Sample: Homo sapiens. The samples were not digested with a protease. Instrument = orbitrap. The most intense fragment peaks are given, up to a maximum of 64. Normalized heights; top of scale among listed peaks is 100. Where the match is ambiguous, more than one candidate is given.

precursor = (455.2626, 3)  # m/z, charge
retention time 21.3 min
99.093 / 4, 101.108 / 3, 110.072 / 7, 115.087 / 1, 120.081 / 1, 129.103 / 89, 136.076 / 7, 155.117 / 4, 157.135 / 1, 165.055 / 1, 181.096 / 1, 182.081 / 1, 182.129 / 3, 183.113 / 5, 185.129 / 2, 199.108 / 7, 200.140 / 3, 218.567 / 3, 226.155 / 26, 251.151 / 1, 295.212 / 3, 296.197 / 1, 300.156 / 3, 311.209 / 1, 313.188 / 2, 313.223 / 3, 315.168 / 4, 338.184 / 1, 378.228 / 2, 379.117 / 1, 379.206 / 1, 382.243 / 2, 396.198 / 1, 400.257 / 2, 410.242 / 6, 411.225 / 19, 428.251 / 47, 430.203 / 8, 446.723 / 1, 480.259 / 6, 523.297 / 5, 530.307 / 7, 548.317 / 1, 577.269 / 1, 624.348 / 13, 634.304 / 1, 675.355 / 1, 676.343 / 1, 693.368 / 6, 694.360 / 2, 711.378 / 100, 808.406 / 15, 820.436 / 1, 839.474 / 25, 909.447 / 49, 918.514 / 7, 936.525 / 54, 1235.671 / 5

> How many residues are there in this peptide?
Its length is 12 residues.

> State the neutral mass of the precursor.
Neutral mass: 1362.766 Da; formula: (m/z − 1.00728) × 3.

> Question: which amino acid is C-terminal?
Y, tyrosine.

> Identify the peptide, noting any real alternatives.
KALDPKSTGRKY [99%]

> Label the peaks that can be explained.
101.108 is a1 | 136.076 is imm. Y | 157.135 is int(AL-CO) | 182.081 is y1 | 182.129 is b2-H2O | 183.113 is b2-NH3 | 185.129 is int(AL) | 200.140 is b2 | 226.155 is int(PK) | 295.212 is b3-H2O | 296.197 is b3-NH3 | 300.156 is int(ALD) | 313.188 is int(PKS) | 313.223 is b3 | 400.257 is a4 | 410.242 is b4-H2O | 411.225 is b4-NH3 | 428.251 is b4 | 523.297 is y4 | 624.348 is y5 | 693.368 is y6-H2O | 694.360 is y6-NH3 | 711.378 is y6 | 839.474 is y7 | 918.514 is y8-H2O | 936.525 is y8 | 1235.671 is y11